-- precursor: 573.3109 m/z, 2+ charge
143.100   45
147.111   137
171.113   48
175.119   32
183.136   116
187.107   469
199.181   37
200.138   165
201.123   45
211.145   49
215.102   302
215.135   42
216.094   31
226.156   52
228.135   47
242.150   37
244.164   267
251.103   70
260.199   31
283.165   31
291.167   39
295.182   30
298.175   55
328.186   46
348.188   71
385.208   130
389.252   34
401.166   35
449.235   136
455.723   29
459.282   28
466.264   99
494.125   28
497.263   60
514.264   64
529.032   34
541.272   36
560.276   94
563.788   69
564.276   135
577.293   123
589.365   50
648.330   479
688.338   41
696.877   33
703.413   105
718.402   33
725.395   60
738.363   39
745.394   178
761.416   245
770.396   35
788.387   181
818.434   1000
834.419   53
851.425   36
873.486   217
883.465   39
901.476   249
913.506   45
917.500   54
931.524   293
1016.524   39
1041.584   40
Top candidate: DVLGLAQTGSGK (confidence 0.70) / DVIGLAQTGSGK (confidence 0.30)
Neutral mass: 1144.607 Da
Explained peaks under the best match: y_1 147.111 | LG internal 171.113 | a_2 187.107 | b_2 215.102 | GLA internal 242.150 | y_3 291.167 | b_3 328.186 | y_4 348.188 | b_4 385.208 | y_5 449.235 | y_10++ 466.264 | y_6 577.293 | y_7 648.330 | y_8 761.416 | y_9 818.434 | y_10-H2O 913.506 | y_10 931.524

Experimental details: The specimen is from Arabidopsis thaliana. Affinity purification coupled to mass spectrometry in Arabidopsis cell suspension cultures was used to define the composition of the outer kinetochore KMN complex in plants. DSN1, CSM1 (N- and C-terminal GSrhino fusions) and KNL1 (N-terminal fusion) served as baits, each purified in triplicate. Interactors were filtered against a large control AP-MS dataset of non-related baits. Conditions of this sample: material: cell suspension culture; extract: GSrhino affinity purification, on-bead digest. The peptides come from proteins digested with trypsin. Acquisition instrument: Q Exactive.